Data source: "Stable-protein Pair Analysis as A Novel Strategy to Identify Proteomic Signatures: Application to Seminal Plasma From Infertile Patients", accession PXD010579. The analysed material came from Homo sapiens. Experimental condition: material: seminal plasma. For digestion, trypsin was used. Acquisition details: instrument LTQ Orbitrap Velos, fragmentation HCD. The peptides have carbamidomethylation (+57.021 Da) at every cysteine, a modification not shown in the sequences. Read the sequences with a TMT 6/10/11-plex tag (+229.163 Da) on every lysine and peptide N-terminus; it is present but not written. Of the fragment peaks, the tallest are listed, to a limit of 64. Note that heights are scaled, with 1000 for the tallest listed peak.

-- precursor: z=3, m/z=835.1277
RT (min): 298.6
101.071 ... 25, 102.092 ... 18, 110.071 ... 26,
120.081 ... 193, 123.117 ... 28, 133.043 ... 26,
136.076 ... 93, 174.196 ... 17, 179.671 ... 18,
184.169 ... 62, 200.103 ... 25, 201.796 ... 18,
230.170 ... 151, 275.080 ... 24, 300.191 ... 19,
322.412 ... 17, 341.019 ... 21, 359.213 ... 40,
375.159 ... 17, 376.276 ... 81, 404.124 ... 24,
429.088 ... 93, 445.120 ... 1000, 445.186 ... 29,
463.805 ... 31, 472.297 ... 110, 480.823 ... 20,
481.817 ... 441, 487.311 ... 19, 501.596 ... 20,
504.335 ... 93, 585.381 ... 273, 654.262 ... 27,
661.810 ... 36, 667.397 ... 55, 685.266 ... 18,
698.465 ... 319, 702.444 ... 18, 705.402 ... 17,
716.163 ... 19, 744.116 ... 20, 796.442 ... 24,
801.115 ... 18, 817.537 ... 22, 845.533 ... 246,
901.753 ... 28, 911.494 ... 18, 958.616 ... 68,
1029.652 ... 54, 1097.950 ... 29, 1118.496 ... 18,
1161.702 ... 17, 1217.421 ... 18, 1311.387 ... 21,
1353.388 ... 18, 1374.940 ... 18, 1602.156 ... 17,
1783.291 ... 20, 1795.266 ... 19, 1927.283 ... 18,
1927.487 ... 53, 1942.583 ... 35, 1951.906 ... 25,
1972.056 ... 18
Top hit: ELLIFLAQYLCNEYQK
P(correct): 0.99
Molecular formula: C111[13C]8H185N23[15N]2O31S
Intensity explained: 43%
Backbone bonds with an ion: 11 of 15
Taxon: Homo sapiens
Precursor neutral mass: 2502.361 Da
Stretches of unproven order: Q8-N12
Matched peaks:
101.07: immonium Q
120.08: immonium F
133.04: immonium C(cam)
136.08: immonium Y
230.17: intact tag
359.21: b1
376.28: y1
404.12: internal-CNE
472.30: b2
487.31: y2-NH3
504.34: y2
585.38: b3
667.40: y3
698.47: b4
796.44: y4
817.54: a5
845.53: b5
958.62: b6
1029.65: b7